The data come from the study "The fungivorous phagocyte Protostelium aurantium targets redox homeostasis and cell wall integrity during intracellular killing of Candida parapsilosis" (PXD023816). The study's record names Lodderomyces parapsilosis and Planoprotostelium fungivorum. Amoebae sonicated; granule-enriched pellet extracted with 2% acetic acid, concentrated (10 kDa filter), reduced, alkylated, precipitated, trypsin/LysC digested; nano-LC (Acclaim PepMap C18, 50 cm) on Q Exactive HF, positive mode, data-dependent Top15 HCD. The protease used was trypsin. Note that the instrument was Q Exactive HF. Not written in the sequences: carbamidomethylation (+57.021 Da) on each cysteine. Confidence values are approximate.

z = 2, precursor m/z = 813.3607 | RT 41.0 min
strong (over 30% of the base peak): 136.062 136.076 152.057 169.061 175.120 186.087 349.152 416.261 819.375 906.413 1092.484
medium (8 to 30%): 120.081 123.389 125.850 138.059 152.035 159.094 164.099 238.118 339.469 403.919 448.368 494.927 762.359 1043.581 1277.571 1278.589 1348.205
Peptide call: GQYGQWSGCADLQR
Match confidence: 0.99
Close rivals: none in contention
Modifications: only the fixed ones; Formula: C68H100N22O23S; Monoisotopic mass: 1624.7052 Da; Explained intensity: 63%; Bond coverage: 8 of 13; Source protein: X8 domain-containing protein (PROFUN_10781, A0A2P6NCY2); Organism: Planoprotostelium fungivorum; Precursor neutral mass: 1624.707 Da; Residues the ladder does not order: G1-Q2, G4-Q5, C9-D11, L12-Q13
Explained peaks:
mz,ion
136.076,imm(Y)
159.094,imm(W)
169.061,b2-17
175.120,y1
186.087,b2
349.152,b3
416.261,y3
762.359,y6
819.375,y7
906.413,y8
1092.484,y9
1277.571,y11